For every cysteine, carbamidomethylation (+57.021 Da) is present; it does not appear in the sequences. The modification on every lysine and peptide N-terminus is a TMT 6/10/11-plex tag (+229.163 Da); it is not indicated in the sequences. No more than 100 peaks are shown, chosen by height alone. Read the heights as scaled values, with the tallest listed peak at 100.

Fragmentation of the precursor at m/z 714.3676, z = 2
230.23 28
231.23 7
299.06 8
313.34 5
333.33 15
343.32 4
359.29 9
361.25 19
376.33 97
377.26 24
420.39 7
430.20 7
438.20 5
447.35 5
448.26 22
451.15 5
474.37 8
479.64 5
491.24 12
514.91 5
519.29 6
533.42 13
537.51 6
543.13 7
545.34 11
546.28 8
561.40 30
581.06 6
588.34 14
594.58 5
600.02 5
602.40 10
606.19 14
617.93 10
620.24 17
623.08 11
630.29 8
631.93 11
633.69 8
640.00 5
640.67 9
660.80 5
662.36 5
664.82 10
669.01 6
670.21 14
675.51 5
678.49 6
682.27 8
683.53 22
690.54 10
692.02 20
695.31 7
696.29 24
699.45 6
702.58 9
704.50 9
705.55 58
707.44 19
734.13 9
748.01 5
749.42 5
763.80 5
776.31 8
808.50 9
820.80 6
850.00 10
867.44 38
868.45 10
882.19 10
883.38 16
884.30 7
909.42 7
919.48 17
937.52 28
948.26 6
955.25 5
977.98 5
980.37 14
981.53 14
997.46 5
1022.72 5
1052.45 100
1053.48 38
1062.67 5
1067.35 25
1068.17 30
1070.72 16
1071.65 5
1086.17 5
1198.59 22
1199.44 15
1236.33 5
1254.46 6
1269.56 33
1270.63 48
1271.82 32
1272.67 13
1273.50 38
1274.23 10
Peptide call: MSICSEDK
Confidence: high
Theoretical neutral mass: 1426.7202 Da | Share of listed intensity explained: 44% | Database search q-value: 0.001 | Stretches of unproven order: none
Identified fragments: 333.33 a1; 359.29 y1-NH3; 361.25 b1; 376.33 y1; 377.26 y1 isotope; 420.39 a2; 430.20 b2-H2O; 448.26 b2; 474.37 y2-NH3; 491.24 y2; 533.42 a3; 561.40 b3; 602.40 y3-H2O; 620.24 y3; 705.55 precursor-H2O²⁺; 707.44 y4; 808.50 b5; 867.44 y5; 868.45 y5 isotope; 909.42 a6; 919.48 b6-H2O; 937.52 b6; 980.37 y6; 1052.45 b7; 1053.48 b7 isotope

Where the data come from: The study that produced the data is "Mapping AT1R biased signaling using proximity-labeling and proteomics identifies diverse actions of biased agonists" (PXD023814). The sample analysed here came from Homo sapiens. Experimental condition: material: cells (streptavidin-enriched proximity-labeled proteins); genotype: doxycycline-inducible AT1R-APEX overexpression; extract: biotin-streptavidin enrichment; method: TMT multiplexed labeling, Orbitrap. Peptides were produced with trypsin as the protease. Fragment ions were generated by CID. Expect fragment mass errors of up to 0.5 m/z.